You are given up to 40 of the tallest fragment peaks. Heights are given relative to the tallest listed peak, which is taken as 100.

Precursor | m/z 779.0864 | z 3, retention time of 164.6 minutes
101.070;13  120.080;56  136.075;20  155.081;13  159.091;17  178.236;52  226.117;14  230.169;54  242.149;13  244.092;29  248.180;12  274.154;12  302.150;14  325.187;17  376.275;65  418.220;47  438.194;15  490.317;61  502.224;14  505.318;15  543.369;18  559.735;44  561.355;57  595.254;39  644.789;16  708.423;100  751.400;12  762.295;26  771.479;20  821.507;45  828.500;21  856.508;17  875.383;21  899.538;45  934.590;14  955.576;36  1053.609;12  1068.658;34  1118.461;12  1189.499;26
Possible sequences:
1) M[Oxidation]LQEDELQDAVLLLFANK[TMT6plex] (prob. 0.99)
Mods: oxidation on M1 and a TMT 6/10/11-plex tag on K18
Monoisotopic mass: 2334.2344 Da
Error: +1.3 ppm
Share of listed intensity explained: 52%
Bond coverage: 10 of 17
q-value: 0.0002
Precursor neutral mass: 2334.237 Da
Residues the ladder does not order: M1-E6, Q8-D9, V11-L12
Ions assigned: 708.423 -> y4, 376.275 -> y1, 490.317 -> y2, 561.355 -> y3, 120.080 -> imm F, 230.169 -> tag ion, 821.507 -> y5, 244.092 -> internal-QD, 1189.499 -> b10, 762.295 -> b6, 875.383 -> b7, 325.187 -> b3-64, 934.590 -> y6, 101.070 -> imm Q, 242.149 -> internal-LQ, 1118.461 -> b9

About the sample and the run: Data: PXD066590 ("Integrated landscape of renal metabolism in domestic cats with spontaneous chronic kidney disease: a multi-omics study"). Species sampled: Felis catus. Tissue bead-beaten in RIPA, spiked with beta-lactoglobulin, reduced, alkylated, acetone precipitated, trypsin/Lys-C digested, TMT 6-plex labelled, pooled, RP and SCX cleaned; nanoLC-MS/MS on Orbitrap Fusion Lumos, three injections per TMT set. Recorded for this sample: material: kidney cortex. The digesting enzyme was trypsin. The instrument in this experiment was Orbitrap Fusion Lumos.